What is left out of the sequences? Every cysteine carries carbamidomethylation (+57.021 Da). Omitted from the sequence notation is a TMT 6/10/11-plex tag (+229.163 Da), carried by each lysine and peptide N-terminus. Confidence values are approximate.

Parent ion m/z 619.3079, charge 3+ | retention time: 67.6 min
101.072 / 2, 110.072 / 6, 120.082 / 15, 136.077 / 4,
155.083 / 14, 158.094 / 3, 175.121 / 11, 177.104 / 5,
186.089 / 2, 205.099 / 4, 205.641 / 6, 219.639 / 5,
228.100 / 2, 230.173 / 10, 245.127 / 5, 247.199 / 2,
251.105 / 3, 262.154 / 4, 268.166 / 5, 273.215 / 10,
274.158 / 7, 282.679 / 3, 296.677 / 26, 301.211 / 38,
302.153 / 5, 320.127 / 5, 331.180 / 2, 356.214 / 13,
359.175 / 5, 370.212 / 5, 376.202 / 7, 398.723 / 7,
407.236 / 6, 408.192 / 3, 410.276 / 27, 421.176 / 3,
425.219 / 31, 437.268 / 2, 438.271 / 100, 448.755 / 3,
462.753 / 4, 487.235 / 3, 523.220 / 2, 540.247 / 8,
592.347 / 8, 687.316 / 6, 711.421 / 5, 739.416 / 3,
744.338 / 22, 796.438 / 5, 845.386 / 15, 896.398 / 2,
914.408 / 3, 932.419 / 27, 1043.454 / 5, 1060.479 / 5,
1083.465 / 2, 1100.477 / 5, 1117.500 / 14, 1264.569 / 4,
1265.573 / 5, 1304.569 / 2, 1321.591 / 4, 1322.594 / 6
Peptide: AHPGFGQSTGFDYSR
Match probability: 0.99
Modifications: only the fixed ones | Chemical formula: C80[13C]4H119N22[15N]O25 | Mass error: +9.0 ppm | Precursor neutral mass: 1854.902 Da | Termini: one end was not made by the enzyme | Order not shown by the fragments: none
Annotated peaks: [(175.121, "y1+"), (262.154, "y2+"), (425.219, "y3+"), (540.247, "y4+"), (687.316, "y5+"), (744.338, "y6+"), (845.386, "y7+"), (932.419, "y8+"), (1060.479, "y9+"), (1117.500, "y10+"), (1264.569, "y11+"), (1321.591, "y12+"), (301.211, "b1+"), (438.271, "b2+"), (219.639, "b2++"), (268.166, "b3++"), (592.347, "b4+"), (296.677, "b4++"), (739.416, "b5+"), (370.212, "b5++"), (796.438, "b6+"), (398.723, "b6++"), (462.753, "b7++"), (158.094, "y1-NH3+"), (245.127, "y2-NH3+"), (408.192, "y3-NH3+"), (523.220, "y4-NH3+"), (914.408, "y8-H2O+"), (1043.454, "y9-NH3+"), (1100.477, "y10-NH3+"), (1304.569, "y12-NH3+"), (273.215, "a1+"), (410.276, "a2+"), (711.421, "a5+"), (155.083, "internal PG"), (177.104, "internal GF-CO"), (186.089, "internal GQ"), (205.099, "internal GF"), (251.105, "internal YS"), (302.153, "internal PGF"), (320.127, "internal GFD"), (359.175, "internal PGFG"), (421.176, "internal TGFD"), (487.235, "internal PGFGQ"), (101.072, "immonium Q"), (110.072, "immonium H"), (120.082, "immonium F"), (136.077, "immonium Y"), (230.173, "intact tag"), (1265.573, "y11+ isotope"), (1322.594, "y12+ isotope")]

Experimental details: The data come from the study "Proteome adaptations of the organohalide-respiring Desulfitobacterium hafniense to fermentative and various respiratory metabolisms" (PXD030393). organism=Desulfitobacterium hafniense DCB-2. Sample details: strain: DCB-2; material: cells; extract: OFF-Gel peptide fraction; fraction: 09. Proteolysis: trypsin. Which instrument and fragmentation? Orbitrap Fusion Lumos and HCD.